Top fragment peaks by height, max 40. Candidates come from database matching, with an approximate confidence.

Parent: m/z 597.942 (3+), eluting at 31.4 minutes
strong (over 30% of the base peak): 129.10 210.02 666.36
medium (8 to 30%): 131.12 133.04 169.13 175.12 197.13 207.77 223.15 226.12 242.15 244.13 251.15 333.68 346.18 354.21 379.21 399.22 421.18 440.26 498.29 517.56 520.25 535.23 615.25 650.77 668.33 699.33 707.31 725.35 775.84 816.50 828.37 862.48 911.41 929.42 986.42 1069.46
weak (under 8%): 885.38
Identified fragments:
| m/z | ion |
|---|---|
| 175.12 | y1 |
| 346.18 | y3 |
| 668.33 | y5 |
| 725.35 | y6 |
| 885.38 | y7 |
| 1069.46 | y9 |
| 535.23 | y9^2 |
| 615.25 | y10^2 |
| 650.77 | y11^2 |
| 707.31 | y12^2 |
| 775.84 | y13^2 |
| 242.15 | b2 |
| 379.21 | b3 |
| 133.04 | Imm-C(cam) |
Best match: LQHIAC(+57.02)PSC(+57.02)GQH(+57.02)NGR
Match confidence: likely, 75%
Could also be: none in contention
Observed mass: 1790.804 Da

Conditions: Origin (species): Amycolatopsis mediterranei S699. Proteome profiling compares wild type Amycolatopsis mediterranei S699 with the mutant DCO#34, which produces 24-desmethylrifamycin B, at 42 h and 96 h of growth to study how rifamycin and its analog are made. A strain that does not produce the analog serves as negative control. Sample details: material: cells. The enzyme used for digestion was trypsin. Acquisition instrument: Q Exactive.